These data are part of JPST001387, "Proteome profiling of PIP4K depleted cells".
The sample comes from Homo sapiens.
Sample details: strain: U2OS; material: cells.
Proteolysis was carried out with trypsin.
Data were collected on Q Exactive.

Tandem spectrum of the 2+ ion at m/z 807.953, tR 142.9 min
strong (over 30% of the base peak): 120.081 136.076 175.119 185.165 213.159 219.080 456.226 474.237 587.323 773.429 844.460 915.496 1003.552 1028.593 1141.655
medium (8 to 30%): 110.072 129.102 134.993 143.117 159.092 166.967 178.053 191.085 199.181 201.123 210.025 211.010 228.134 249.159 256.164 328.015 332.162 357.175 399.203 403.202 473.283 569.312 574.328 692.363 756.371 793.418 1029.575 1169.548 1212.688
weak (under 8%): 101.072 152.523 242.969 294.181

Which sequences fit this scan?
1) SMLAALIAAQATALNR | 99%

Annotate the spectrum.
101.07 -> immonium Q, 175.12 -> y1, 191.09 -> a2, 219.08 -> b2, 228.13 -> int(LN), 256.16 -> int(LAA), 332.16 -> b3, 403.20 -> b4, 456.23 -> b5-H2O, 473.28 -> y4, 474.24 -> b5, 569.31 -> b6-H2O, 574.33 -> y5, 587.32 -> b6, 773.43 -> y7, 844.46 -> y8, 915.50 -> y9, 1028.59 -> y10, 1141.66 -> y11, 1212.69 -> y12